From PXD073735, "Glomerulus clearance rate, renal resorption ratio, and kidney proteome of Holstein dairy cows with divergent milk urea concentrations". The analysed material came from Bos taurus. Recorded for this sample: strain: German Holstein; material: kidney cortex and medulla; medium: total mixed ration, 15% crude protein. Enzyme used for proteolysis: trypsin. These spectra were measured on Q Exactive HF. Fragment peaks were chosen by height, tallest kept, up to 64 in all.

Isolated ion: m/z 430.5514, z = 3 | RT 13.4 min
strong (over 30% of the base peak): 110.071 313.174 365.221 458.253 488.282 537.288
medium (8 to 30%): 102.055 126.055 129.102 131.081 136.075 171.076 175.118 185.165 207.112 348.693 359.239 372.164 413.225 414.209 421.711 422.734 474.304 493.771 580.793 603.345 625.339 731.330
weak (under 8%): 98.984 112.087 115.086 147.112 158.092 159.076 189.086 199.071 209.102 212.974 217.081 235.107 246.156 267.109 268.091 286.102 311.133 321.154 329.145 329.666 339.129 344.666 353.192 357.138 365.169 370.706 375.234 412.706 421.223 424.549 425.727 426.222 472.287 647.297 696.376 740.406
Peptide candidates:
  ESSAADTRPTVR: high, 99%
Elemental formula: C51H88N18O21 | Cleavages seen: 8 of 11 | Source protein: NADH dehydrogenase [ubiquinone] iron-sulfur protein 3, mitochondrial (NDUFS3, P23709) | Precursor neutral mass: 1288.632 Da | Stretches of unproven order: E1-S2, T7-R8, T10-V11
Ions assigned:
175.12 → y(1)
375.23 → y(3)
472.29 → y(4)
365.22 → y(6) 2+
422.73 → y(7) 2+
458.25 → y(8) 2+
493.77 → y(9) 2+
537.29 → y(10) 2+
217.08 → b(2)
158.09 → y(1)-NH3
199.07 → b(2)-H2O
286.10 → b(3)-H2O
357.14 → b(4)-H2O
102.06 → a(1)
189.09 → a(2)
424.55 → precursor-H2O 3+
112.09 → immonium R-NH3